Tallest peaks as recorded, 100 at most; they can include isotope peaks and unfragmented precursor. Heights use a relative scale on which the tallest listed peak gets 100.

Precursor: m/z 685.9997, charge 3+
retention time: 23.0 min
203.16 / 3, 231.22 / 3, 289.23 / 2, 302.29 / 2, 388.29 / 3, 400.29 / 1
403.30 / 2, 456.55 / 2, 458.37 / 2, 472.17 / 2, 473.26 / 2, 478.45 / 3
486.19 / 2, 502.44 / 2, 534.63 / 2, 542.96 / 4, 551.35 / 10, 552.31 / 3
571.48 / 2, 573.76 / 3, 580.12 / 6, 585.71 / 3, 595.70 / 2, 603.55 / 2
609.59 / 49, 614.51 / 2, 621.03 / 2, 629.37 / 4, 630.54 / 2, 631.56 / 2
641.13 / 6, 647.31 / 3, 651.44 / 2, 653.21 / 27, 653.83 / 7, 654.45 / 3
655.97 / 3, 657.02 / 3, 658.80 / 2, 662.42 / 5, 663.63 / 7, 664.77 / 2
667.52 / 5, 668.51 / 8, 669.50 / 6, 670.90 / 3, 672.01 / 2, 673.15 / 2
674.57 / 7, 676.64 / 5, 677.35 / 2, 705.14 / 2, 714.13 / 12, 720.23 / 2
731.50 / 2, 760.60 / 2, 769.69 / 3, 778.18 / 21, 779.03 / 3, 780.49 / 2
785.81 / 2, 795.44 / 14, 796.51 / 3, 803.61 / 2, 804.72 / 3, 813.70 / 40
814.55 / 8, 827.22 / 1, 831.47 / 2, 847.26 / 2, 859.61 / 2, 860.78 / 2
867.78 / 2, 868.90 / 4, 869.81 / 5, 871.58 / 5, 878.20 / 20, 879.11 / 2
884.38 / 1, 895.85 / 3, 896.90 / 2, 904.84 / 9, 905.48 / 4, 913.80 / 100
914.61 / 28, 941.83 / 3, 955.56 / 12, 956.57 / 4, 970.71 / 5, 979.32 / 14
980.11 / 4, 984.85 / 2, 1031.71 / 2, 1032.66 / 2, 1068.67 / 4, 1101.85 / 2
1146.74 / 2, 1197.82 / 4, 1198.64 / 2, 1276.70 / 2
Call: VMAEAKTKELC[+57.0215]DEYVNR
Posterior probability: 99%
PTMs: carbamidomethylation on C11
Formula: C86H142N24O30S2
Calculated monoisotopic mass: 2054.9765 Da
Precursor mass error: +0.4 ppm
Share of listed intensity explained: 59%
Bond coverage: 12 of 16
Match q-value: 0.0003
Precursor neutral mass: 2054.977 Da
Order not fixed by the main ion series: T7-E9, D12-E13, N16-R17
Peak labels:
289.23 → y2
388.29 → y3
551.35 → y4
795.44 → y6
955.56 → y7
1068.67 → y8
714.13 → y11++
778.18 → y12++
813.70 → y13++
878.20 → y14++
913.80 → y15++
609.59 → y15+++
979.32 → y16++
653.21 → y16+++
231.22 → b2
631.56 → b11++
662.42 → y5-H2O
203.16 → a2
904.84 → y15-H2O++ or y15-NH3++
552.31 → y4 isotope
796.51 → y6 isotope
956.57 → y7 isotope

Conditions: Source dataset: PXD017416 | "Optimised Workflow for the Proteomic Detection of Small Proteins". Sample source (organism): Bacillus subtilis subsp. subtilis str. 168. Protein cleavage by trypsin. For these spectra the fragmentation method was CID. MS2 resolution: low (0.5 m/z tolerance).